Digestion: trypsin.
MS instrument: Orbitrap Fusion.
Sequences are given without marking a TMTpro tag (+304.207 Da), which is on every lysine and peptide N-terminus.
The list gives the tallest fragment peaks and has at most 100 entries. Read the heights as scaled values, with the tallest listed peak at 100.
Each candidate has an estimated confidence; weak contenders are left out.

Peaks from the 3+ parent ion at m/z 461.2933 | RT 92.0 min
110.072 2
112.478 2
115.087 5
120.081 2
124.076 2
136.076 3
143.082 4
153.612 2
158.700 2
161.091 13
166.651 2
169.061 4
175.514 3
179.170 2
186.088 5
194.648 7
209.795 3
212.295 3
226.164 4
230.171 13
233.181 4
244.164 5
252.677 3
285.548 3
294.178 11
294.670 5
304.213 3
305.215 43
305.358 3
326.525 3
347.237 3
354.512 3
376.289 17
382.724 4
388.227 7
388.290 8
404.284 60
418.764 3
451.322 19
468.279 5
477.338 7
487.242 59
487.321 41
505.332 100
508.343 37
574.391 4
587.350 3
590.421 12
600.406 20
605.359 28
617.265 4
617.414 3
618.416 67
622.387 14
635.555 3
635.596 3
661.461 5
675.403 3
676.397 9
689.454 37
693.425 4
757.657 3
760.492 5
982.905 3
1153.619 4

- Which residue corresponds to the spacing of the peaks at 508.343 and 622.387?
  With a residue mass of 114.043, asparagine (N) matches the gap of 114.044.

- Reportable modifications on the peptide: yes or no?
  Negative.

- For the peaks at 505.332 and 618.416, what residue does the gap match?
  The gap is 113.084, which matches leucine or isoleucine (L/I), residue mass 113.084.

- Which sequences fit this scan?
  VTLAANGK (confidence 0.99)

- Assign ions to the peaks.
  115.087 = int(AA-28); 143.082 = int(AA); 186.088 = int(AN); 226.164 = y1(2+); 305.215 = cleaved tag; 376.289 = a1; 404.284 = b1; 451.322 = y1; 477.338 = a2; 487.321 = b2-18; 505.332 = b2; 508.343 = y2; 590.421 = a3; 600.406 = b3-18; 605.359 = y3-17; 618.416 = b3; 622.387 = y3; 661.461 = a4; 676.397 = y4-17; 689.454 = b4; 693.425 = y4; 760.492 = b5

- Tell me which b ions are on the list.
  b1, b2, b3, b4 and b5.